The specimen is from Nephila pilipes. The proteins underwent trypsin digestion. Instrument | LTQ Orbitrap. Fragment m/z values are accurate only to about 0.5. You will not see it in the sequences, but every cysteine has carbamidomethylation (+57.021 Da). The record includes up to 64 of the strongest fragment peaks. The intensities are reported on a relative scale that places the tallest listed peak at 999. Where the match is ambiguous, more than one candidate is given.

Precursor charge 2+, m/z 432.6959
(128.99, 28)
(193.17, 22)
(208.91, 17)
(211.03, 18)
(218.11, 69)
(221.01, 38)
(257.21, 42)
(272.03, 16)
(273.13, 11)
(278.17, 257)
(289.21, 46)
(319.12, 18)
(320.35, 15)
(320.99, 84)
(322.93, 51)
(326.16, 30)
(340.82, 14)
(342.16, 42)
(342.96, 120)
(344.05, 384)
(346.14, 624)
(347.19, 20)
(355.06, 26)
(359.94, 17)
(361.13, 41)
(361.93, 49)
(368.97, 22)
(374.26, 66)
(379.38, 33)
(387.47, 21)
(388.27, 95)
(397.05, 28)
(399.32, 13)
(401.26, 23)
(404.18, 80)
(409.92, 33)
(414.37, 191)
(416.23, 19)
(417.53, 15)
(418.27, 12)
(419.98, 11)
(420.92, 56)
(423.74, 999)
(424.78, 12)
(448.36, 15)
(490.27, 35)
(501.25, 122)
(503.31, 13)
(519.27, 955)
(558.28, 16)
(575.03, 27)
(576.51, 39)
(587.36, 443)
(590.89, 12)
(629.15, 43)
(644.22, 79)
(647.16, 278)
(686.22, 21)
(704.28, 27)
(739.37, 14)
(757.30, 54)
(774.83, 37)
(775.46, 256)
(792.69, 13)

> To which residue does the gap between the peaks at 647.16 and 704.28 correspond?
Peak-to-peak difference 57.12; matches glycine (G), residue mass 57.02.

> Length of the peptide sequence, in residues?
Peptide length = 11 residues.

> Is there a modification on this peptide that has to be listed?
None to report.

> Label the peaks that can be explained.
y3 218.11, y4 289.21, y5 346.14, y7 490.27, y8 587.36, b2 221.01, b3 278.17, b6 519.27, b8 647.16, b9 704.28, b10 775.46, b5-H2O 414.37, b6-H2O 501.25, b10-H2O 757.30, a2 193.17, prec-H2O++ 423.74

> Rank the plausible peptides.
GYGPGSGAGAA
Reliability: 99%

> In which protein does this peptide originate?
Major ampullate spidroin 3C variant 1 (MaSp3C1, A0A8X6USJ2), residues 494 to 504; it is shared, with other genes numbering 1.

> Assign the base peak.
m/z 423.74 represents prec-H2O++, namely the whole peptide after loss of water.